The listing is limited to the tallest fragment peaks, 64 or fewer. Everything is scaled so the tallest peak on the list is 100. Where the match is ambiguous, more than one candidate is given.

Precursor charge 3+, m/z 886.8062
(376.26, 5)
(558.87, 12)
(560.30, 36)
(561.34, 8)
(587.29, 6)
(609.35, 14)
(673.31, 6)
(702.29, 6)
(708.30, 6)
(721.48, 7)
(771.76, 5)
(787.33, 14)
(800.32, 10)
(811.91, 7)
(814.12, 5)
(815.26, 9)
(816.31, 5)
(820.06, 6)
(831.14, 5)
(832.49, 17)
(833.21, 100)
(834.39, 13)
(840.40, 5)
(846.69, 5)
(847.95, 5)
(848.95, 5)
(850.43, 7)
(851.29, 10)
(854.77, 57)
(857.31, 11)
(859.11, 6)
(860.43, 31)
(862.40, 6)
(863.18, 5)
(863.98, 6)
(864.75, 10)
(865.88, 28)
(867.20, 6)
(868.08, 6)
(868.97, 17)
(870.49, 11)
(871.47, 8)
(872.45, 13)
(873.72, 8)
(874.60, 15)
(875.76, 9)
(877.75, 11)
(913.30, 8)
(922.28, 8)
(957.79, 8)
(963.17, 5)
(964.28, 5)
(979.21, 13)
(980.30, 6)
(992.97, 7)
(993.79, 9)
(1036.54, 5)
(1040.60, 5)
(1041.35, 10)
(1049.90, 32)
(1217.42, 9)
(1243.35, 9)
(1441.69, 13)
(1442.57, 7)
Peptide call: (tmt)-SPSTTYLHTPTPSEDAAIPSK(tmt) (confidence 0.99)
Modifications: a TMT 6/10/11-plex tag on the N-terminus and a TMT 6/10/11-plex tag on K21 | Elemental formula: C112[13C]8H190N26[15N]2O39 | Precursor error: +0.5 ppm | Matched intensity: 34% | Bonds covered: 11 of 20 | Protein: Chromatin assembly factor 1 subunit A (CHAF1A, Q13111) | Measured neutral mass: 2657.397 Da
Annotation: y_1 at 376.26; b_8^2+ at 558.87; y_3 at 560.30; y_3 13C at 561.34; b_9^2+ at 609.35; y_4 at 673.31; b_11^2+ at 708.30; y_12^2+ at 721.48; y_13^2+ at 771.76; b_13^2+ at 800.32; y_6 at 815.26; y_6 13C at 816.31; y_14^2+ at 840.40; b_14^2+ at 864.75; y_7-17 or b_15-18^2+ at 913.30; b_15^2+ at 922.28; b_16^2+ at 957.79; b_7 at 979.21; b_7 13C at 980.30; b_17^2+ at 993.79; b_18^2+ at 1049.90; b_9 at 1217.42; y_10 at 1243.35; y_12 at 1441.69; y_12 13C at 1442.57

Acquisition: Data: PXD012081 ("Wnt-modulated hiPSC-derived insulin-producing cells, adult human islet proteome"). The sample was prepared from Homo sapiens. The protease used was trypsin. Setup: Orbitrap Fusion, CID. Expect fragment mass errors of up to 0.5 m/z.